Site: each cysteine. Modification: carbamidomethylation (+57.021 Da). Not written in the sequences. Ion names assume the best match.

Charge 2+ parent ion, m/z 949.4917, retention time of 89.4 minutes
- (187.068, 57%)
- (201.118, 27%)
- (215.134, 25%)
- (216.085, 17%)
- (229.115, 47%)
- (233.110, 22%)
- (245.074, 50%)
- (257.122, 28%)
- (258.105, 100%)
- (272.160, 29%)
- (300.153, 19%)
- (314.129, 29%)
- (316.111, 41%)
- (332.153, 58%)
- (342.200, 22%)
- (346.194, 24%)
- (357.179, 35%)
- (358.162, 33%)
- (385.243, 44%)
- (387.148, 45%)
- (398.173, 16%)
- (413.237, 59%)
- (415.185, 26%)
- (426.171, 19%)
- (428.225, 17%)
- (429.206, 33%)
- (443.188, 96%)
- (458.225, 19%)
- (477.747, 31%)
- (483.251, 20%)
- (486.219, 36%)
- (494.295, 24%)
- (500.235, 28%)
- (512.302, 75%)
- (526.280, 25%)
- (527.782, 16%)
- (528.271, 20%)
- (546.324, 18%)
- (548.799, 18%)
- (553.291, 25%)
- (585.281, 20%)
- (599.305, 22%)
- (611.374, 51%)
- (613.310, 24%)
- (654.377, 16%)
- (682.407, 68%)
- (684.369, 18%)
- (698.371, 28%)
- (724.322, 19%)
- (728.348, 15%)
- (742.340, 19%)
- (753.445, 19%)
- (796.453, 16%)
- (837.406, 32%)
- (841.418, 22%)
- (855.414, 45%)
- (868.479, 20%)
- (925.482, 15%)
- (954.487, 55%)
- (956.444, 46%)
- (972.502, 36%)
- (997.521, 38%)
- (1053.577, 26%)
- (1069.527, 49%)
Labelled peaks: 258.105 = b3; 443.188 = b5; 512.302 = internal PTTLV; 413.237 = internal PTTL; 187.068 = b2; 954.487 = b10; 611.374 = internal PTTLVV; 855.414 = b9; 387.148 = internal AADE; 316.111 = internal ADE; 837.406 = b9-H2O; 257.122 = internal AGQ; 1053.577 = b11; 346.194 = y3; 342.200 = internal ILD; 233.110 = y2; 724.322 = b8-H2O; 300.153 = internal PTT; 742.340 = b8
Likeliest peptide: DAAGQPTTLVVAADEILDV
Estimated probability: 99%
Mods: none | Chemical formula: C82H136N20O31 | Theoretical neutral mass: 1896.9680 Da | Matched intensity: 40% | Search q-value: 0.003 | Protein: Tail fibre protein (gp40, A9J7D0) | Organism: Pseudomonas phage | Measured neutral mass: 1896.969 Da | Specificity: one end was not made by the enzyme

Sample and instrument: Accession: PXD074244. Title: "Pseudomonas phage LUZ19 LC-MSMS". Organism of origin: Pseudomonas phage LUZ19. Proteolysis: trypsin. The data come from impact II.